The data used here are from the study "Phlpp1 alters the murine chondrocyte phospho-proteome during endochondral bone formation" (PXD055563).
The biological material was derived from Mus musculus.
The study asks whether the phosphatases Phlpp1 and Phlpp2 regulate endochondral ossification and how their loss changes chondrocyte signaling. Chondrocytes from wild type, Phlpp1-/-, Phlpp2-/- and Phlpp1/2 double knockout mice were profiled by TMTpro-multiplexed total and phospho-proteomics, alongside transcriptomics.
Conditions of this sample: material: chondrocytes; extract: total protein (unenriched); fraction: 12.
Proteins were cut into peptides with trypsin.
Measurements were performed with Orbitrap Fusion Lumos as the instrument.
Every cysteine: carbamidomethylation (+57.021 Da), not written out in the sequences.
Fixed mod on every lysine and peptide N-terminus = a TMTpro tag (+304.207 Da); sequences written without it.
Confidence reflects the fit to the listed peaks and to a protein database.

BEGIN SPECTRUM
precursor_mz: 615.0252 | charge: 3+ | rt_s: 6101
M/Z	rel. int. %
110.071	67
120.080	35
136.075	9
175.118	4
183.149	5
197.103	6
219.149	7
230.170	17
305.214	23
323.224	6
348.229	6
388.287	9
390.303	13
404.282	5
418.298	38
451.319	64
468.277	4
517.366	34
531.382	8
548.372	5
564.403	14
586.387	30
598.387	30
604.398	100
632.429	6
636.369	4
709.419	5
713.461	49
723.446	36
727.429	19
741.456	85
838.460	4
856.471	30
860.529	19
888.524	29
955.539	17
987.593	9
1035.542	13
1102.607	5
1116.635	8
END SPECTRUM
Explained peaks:
110.07  immonium H
120.08  immonium F
305.21  whole tag
390.30  a1
418.30  b1
451.32  y1
517.37  b2
586.39  b3-18
598.39  y2
604.40  b3
709.42  y3-18
713.46  a4
723.45  b4-18
727.43  y3
741.46  b4
838.46  y4-18
856.47  y4
860.53  a5
888.52  b5
955.54  y5
987.59  b6
1102.61  y6
1116.64  b7
First choice: LVSHFVEEFK (0.99)
Modified residues: only the fixed ones | Molecular formula: C75[13C]14H137N15[15N]4O22 | Calculated mass: 1842.0537 Da | Error: +0.1 ppm | Explained intensity: 85% | Backbone bonds with an ion: 9 of 9 | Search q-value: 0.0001 | Precursor neutral mass: 1842.054 Da | Residues whose order the peaks leave open: none